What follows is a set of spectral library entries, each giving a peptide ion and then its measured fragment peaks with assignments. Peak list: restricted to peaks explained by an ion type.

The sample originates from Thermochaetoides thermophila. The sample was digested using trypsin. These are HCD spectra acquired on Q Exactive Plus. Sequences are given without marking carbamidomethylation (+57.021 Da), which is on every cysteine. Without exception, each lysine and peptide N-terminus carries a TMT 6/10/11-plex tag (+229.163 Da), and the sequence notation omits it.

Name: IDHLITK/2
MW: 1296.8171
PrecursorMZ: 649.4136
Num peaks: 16
110.071 15 Imm-H
230.170 59 intact tag
315.259 12 a1
343.254 22 b1
376.275 43 y1
458.281 100 b2
477.323 47 y2
567.346 7 a3
590.407 51 y3
595.339 36 b3
640.410 16 precursor-H2O(2+)
680.427 8 a4
703.491 32 y4
708.424 36 b4
840.551 74 y5
955.578 35 y6
Match confidence: 99%